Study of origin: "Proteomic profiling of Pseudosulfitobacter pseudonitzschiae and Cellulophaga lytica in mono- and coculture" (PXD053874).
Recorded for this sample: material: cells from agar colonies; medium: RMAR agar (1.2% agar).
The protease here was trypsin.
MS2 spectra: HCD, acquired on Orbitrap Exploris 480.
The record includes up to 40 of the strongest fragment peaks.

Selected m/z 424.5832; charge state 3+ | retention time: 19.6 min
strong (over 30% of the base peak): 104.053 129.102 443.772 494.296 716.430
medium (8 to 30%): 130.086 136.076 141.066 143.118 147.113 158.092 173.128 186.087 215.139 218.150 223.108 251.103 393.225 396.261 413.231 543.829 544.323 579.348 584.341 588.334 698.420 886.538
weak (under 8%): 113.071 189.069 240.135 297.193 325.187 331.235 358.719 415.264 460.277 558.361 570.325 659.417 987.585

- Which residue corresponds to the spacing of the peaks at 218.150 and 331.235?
  For a gap of 113.085, the match is leucine or isoleucine (L/I), with residue mass 113.084.

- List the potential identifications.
  NAVTGIKQELAK
Conf.: 99%
Competing matches: none found

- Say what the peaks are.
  {"129.102": "y1-H2O+", "130.086": "y1-NH3+", "147.113": "y1+", "158.092": "a2+", "186.087": "b2+", "218.150": "y2+", "331.235": "y3+", "358.719": "y6++", "415.264": "y7++", "443.772": "y8++", "460.277": "y4+", "494.296": "y9++", "543.829": "y10++", "570.325": "y5-H2O+", "579.348": "y11++", "588.334": "y5+", "698.420": "y6-H2O+", "716.430": "y6+", "886.538": "y8+", "987.585": "y9+"}

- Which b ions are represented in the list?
  b2.

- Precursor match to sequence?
  The m/z calculates to 424.5821, so the error is +2.6 ppm.

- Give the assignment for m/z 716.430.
  The m/z 716.430 peak is y6+, meaning the last 6 residues (KQELAK), charge 1+.

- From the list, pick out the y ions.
  y1, y2, y3, y4, y5, y6, y7, y8, y9, y10 and y11.